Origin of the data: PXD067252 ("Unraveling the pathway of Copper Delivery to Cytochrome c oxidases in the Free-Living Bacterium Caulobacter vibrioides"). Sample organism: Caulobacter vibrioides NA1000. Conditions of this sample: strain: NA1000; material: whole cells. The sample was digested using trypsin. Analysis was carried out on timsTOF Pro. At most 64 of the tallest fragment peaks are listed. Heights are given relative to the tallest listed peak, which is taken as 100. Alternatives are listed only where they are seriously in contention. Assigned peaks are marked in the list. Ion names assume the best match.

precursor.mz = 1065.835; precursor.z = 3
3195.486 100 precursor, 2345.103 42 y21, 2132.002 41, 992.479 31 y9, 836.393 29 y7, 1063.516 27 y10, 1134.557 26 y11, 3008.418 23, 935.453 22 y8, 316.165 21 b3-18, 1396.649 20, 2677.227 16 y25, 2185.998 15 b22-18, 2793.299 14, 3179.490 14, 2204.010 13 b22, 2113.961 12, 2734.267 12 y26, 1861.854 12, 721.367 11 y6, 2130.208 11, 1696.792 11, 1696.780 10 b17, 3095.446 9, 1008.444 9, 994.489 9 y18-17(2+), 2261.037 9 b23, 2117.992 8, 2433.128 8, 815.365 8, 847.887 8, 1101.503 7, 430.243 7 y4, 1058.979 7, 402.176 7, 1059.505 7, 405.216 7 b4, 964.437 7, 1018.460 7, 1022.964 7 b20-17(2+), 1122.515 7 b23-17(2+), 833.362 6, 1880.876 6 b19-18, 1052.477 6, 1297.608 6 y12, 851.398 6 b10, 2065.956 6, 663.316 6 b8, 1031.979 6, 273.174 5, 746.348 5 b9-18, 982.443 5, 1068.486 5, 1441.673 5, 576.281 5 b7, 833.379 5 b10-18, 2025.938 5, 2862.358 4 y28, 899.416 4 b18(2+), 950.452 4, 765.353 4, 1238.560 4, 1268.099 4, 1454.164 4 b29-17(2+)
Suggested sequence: VSFAGGGSTSPQDYKDVTTYAAGVDYQASPR
Confidence: firm, 99%
Mods: none
Molecular formula: C139H207N37O50
Calculated mass: 3194.4793 Da
Intensity explained: 60%
Backbone bonds with an ion: 17 of 30
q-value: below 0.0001
Protein match: Long-chain fatty acid transport protein (CCNA_02179, A0A0H3CA13)
Residues whose order the peaks leave open: V1-F3, T9-S10, P11-V17, Y26-Q27, A28-R31